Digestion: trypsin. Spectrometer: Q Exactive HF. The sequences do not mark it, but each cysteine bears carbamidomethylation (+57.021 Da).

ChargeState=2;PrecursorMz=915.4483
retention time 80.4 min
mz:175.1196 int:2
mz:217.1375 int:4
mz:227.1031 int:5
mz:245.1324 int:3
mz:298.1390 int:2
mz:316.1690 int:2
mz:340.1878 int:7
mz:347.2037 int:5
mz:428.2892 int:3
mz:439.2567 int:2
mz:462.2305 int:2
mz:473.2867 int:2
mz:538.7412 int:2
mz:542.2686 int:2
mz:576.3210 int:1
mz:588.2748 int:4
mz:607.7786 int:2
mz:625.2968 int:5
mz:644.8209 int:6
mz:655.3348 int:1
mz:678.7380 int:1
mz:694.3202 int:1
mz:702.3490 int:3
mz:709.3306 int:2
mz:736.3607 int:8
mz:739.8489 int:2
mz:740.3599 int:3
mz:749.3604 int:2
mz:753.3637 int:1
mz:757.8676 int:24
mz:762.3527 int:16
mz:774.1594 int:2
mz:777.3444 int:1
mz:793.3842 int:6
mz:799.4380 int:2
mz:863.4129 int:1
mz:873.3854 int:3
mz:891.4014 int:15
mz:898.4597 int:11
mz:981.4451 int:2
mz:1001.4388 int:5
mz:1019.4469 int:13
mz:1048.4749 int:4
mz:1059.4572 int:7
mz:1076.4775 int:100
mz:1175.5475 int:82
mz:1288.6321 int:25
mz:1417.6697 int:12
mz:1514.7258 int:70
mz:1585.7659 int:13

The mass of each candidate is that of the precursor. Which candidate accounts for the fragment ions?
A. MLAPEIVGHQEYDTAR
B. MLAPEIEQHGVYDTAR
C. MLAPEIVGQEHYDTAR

Result: C, MLAPEIVGQEHYDTAR. b and y ions with a match: 20 for A, 17 for B and 22 for C.

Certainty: 99%
Fragment assignments: y9 1076.4775 | y10 1175.5475 | y13 1514.7258 | y11 1288.6321 | y13++ 757.8676 | y6 762.3527 | y7 891.4014 | y8 1019.4469 | y14 1585.7659 | y12 1417.6697 | y9-NH3 1059.4572 | int(PEI) 340.1878 | y11++ 644.8209 | y14++ 793.3842 | y3 347.2037 | y8-H2O 1001.4388 | int(PE) 227.1031 | y5 625.2968 | y10++ 588.2748 | a2 217.1375 | y7-H2O 873.3854 | b2 245.1324 | y4 462.2305 | int(APE) 298.1390 | y9++ 538.7412 | int(PEIV) 439.2567 | y13-NH3++ 749.3604 | b3 316.1690 | y12++ 709.3306 | b5 542.2686 | y1 175.1196